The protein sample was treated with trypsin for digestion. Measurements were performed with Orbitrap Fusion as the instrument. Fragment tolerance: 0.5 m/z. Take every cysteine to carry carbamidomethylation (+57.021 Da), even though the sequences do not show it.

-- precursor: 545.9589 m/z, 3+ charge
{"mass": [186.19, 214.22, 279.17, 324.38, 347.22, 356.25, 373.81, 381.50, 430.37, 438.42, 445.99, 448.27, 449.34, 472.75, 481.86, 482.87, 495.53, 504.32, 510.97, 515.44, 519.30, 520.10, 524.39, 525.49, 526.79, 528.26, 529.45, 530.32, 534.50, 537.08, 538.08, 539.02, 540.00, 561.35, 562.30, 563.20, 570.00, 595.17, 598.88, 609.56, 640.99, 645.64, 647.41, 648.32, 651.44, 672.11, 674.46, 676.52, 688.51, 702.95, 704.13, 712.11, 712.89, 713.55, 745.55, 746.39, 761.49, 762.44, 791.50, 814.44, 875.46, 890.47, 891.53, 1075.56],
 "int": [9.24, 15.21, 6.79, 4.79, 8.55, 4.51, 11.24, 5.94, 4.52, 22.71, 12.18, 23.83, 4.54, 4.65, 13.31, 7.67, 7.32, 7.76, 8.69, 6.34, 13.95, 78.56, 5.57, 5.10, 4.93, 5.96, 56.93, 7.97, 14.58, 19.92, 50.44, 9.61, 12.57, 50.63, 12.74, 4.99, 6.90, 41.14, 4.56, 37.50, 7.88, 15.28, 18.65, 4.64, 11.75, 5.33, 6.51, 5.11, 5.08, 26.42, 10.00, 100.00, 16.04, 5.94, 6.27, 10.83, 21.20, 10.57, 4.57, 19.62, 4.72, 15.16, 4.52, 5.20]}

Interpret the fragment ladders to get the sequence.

The precursor ion at m/z 545.9589 carries charge 3+, so its neutral mass is 1634.855 Da.

y series, read from the C-terminus, starting from water plus a proton (19.018):
y ion 347.22: +328.20 = a stretch of undetermined residues
y ion 448.27: +101.05 = T
y ion 561.35: +113.08 = L/I
y ion 674.46: +113.11 = L/I
y ion 890.47: +216.01 = a gap (could be D + T, or E + S, in either order)
Going from the last y ion to the whole peptide (MH+): 745.39 = a stretch of undetermined residues

Stepping through the b ions from the N-terminus, beginning from a proton (1.007):
b2 214.22: +213.21 = a gap (could be G + R, or N + V, in either order)
b4 356.25: +142.03 = possibly A + A
b5 519.30: +163.05 = Y
b6 647.41: +128.11 = K/Q
b7 746.39: +98.98 = V
b8 875.46: +129.07 = E
b10 1075.56: +200.10 = a gap (could be A + E, or L/I + S, or T + V, in either order)

The complement of y 674.46 lies 86.95 from b 875.46: S

Together the steps give {213.21}{142.03}Y(K/Q)VESLLT{328.20}, with each open stretch written as its mass. Read L as L or I.

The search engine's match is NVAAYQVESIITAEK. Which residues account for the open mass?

NV accounts for the 213.21 gap (calc. 213.111).
AA accounts for the 142.03 gap (calc. 142.074).
AEK accounts for the 328.20 gap (calc. 328.175).
The whole peptide comes to 1634.852 Da, against 1634.855 measured.

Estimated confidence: 99%
Annotation: y3 (347.22) | y4 (448.27) | y5 (561.35) | y6 (674.46) | y7 2+ (381.50) | y8 (890.47) | y8 2+ (445.99) | y9 2+ (495.53) | y11 2+ (640.99) | y12 2+ (676.52) | y13 2+ (712.11) | b2 (214.22) | b4 (356.25) | b5 (519.30) | b6 (647.41) | b7 (746.39) | b7 2+ (373.81) | b8 (875.46) | b8 2+ (438.42) | b9 2+ (481.86) | b10 (1075.56) | b10 2+ (538.08) | b11 2+ (595.17) | b12 2+ (645.64) | b14 2+ (745.55) | y13-H2O 2+ (702.95) | b9-H2O 2+ (472.75) | b10-H2O 2+ (529.45) | a2 (186.19) | y7 or y14 2+ (761.49) | p-H2O 3+ (540.00) | y4 isotope (449.34) | y5 isotope (562.30) | b6 isotope (648.32) | y8 isotope (891.53)